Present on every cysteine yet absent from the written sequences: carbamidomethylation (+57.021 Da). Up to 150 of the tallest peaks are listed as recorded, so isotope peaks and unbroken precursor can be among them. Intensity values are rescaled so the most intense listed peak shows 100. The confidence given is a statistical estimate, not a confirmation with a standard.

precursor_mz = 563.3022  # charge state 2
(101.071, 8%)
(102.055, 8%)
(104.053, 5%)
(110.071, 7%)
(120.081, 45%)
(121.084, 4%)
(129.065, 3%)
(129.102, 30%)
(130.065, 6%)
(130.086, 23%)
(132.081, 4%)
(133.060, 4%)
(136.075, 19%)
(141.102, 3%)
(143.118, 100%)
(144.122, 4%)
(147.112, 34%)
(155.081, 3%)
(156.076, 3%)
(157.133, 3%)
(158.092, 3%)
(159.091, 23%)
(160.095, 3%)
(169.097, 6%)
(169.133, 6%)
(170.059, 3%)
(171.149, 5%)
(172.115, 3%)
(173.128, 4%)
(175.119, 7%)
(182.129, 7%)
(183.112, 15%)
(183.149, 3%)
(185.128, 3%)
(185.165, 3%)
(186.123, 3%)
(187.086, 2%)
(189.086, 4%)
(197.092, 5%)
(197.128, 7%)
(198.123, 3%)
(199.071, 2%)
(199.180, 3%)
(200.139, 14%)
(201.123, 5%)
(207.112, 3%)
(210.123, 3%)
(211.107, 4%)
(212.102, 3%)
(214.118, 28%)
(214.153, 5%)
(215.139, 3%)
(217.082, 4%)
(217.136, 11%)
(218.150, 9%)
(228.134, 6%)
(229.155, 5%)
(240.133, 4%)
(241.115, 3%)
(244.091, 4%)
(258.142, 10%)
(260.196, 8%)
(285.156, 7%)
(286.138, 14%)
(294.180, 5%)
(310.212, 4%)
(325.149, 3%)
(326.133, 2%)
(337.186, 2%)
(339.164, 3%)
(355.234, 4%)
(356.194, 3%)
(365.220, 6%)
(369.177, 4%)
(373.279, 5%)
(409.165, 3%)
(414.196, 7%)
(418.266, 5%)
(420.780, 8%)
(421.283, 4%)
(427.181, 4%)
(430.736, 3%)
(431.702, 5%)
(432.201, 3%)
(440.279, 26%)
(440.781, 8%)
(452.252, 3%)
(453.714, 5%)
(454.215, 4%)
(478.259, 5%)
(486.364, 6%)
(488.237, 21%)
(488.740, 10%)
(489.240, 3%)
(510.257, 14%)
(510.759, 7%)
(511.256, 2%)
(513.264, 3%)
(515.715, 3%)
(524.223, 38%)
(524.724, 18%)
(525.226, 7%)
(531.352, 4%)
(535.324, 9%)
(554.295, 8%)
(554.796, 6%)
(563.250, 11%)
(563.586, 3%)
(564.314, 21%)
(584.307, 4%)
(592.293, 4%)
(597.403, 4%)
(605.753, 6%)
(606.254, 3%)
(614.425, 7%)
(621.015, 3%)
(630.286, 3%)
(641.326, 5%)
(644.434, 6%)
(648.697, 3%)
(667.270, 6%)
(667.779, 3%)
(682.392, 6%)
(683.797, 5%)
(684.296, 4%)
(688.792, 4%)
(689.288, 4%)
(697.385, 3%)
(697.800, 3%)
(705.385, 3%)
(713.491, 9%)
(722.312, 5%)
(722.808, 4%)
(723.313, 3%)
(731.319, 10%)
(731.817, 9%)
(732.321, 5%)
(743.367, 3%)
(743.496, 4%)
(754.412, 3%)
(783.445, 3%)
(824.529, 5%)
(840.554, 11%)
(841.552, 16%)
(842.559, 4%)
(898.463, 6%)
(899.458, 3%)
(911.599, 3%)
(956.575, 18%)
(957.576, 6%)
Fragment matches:
ion	m/z
a1	101.071
F immonium	120.081
F immonium iso1	121.084
y1-H2O	129.102
y1-NH3	130.086
y1	147.112
a2	200.139
y2-NH3	201.123
b2-H2O	210.123
b2-NH3	211.107
y2	218.150
b2	228.134
b3-H2O	325.149
b3-NH3	326.133
y3	365.220
b4-NH3	427.181
y5	535.324
precursor-H2O^2	554.295
precursor-H2O^2 iso1	554.796
b6-H2O	630.286
y6	682.392
b7-H2O	743.367
y7	783.445
y8	898.463
Sequence: QVDTFGLFAK, 99%
Modified residues: none
Elemental formula: C53H80N12O15
Calculated monoisotopic mass: 1124.5866 Da
Precursor error: +2.9 ppm
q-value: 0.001
Protein match: Auxin transporter protein 1 (AUX1, Q96247)
Protein positions: 454-463
Order not fixed by the main ion series: Q1-V2, G6-L7
Another precursor seems to contribute: VNAPVIISLAK [z=2] - b2 214.118, b3 285.156, y4 418.266, y5 531.352, y6 644.434, y8 840.554

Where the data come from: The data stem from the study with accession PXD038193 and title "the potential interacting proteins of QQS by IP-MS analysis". This sample is of Arabidopsis thaliana origin. Recorded for this sample: material: anthers; time: flower stage 12-15; genotype: wild type; extract: anti-FLAG immunoprecipitation. Protein digestion was performed with trypsin. Run on LTQ, fragmented with HCD.